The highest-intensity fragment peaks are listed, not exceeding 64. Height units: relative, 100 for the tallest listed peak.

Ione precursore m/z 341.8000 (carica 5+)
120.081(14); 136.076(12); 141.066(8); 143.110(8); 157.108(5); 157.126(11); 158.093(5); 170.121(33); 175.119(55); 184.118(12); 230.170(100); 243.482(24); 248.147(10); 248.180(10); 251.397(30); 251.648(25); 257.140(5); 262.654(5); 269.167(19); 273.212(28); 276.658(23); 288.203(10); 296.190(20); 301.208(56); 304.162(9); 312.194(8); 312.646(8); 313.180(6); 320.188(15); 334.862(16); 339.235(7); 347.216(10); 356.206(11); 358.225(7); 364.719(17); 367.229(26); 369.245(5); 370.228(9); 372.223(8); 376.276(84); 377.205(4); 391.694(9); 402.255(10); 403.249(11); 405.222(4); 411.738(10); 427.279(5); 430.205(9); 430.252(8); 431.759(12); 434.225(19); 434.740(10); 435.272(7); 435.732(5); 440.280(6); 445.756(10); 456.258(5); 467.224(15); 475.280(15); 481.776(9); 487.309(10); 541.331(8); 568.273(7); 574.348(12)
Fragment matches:
y1 +R: 175.119
y4(2+) +FLR: 296.190
y5(2+) +H: 364.719
y5(3+): 243.482
y7(2+) +PH: 481.776
b1 +(+229.16)-A: 301.208
b2 +T: 402.255
b5(2+) +GQR: 372.223
y1-18: 157.108
y1-17: 158.093
y3-17: 427.279
y4-17: 574.348
y5-17(2+): 356.206
a1: 273.212
imm(F): 120.081
tag ion: 230.170
Peptide call: (+229.16)-ATGQRPHHFLRR [almost certain]
PTMs: a TMT 6/10/11-plex tag on the N-terminus
Calculated mass: 1703.9647 Da
Precursor error: -0.7 ppm
Matched intensity: 38%
Source protein: Tryptophan--tRNA ligase, cytoplasmic (WARS1, P23381)
Measured neutral mass: 1703.964 Da
Residues the ladder does not order: G3-R5, P6-H7, F9-R11

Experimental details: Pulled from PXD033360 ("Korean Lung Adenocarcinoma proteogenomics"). The sample was sourced from Homo sapiens. The proteins were cleaved with trypsin. The peptide ions were fragmented by HCD; the mass spectrometer was Q Exactive.